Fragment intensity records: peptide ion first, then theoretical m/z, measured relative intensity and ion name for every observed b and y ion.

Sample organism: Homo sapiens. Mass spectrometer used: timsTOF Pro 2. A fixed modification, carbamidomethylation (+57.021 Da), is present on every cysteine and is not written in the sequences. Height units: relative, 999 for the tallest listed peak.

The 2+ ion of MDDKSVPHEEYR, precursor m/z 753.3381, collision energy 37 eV
[
[1259.601, 394] "y10"
[1016.480, 403] "y8"
[929.448, 653] "y7"
[830.379, 336] "y6"
[733.326, 125] "y5"
[676.297, 451] "b6"
[490.197, 471] "b4"
[362.102, 999] "b3"
[338.182, 451] "y2"
[247.075, 250] "b2"
]

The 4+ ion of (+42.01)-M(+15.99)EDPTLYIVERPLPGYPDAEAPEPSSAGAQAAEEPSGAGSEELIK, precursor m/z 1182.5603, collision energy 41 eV
[
[1661.784, 115] "y34^2+"
[1615.804, 442] "b13"
[1615.781, 259] "y16"
[1508.189, 221] "y31^2+"
[1416.685, 288] "y14"
[1405.667, 221] "b11"
[1398.146, 259] "y29^2+"
[1345.648, 375] "y13"
[1321.620, 739] "b23^2+"
[1257.099, 96] "b22^2+"
[1249.566, 365] "b10"
[1216.606, 394] "y12"
[1208.573, 202] "b21^2+"
[1192.067, 240] "y25^2+"
[1173.054, 230] "b20^2+"
[1156.548, 471] "y24^2+"
[1120.523, 451] "b9"
[1108.533, 192] "b19^2+"
[1087.563, 999] "y11"
[1043.500, 202] "y22^2+"
[1021.455, 106] "b8"
[990.510, 96] "y10"
[966.974, 663] "b16^2+"
[908.371, 269] "b7"
[903.478, 192] "y9"
[885.443, 336] "b15^2+"
[846.457, 480] "y8"
[808.394, 240] "y16^2+"
[775.420, 259] "y7"
[745.307, 413] "b6"
[632.223, 355] "b5"
[631.366, 230] "y5"
[608.806, 471] "y12^2+"
[544.285, 547] "y11^2+"
[531.176, 288] "b4"
[502.324, 403] "y4"
[434.123, 250] "b3"
[373.281, 739] "y3"
[260.197, 845] "y2"
]

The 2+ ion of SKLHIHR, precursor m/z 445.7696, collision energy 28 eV
[
[675.405, 382] "y5"
[579.361, 137] "b5"
[562.321, 999] "y4"
[466.277, 343] "b4"
[425.262, 375] "y3"
[329.218, 207] "b3"
[312.178, 507] "y2"
]

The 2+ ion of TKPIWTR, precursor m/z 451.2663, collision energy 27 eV
[
[800.478, 19] "y6"
[727.414, 13] "b6"
[672.383, 999] "y5"
[626.366, 8] "b5"
[575.330, 145] "y4"
[462.246, 256] "y3"
[327.203, 19] "b3"
[276.167, 42] "y2"
[230.150, 39] "b2"
]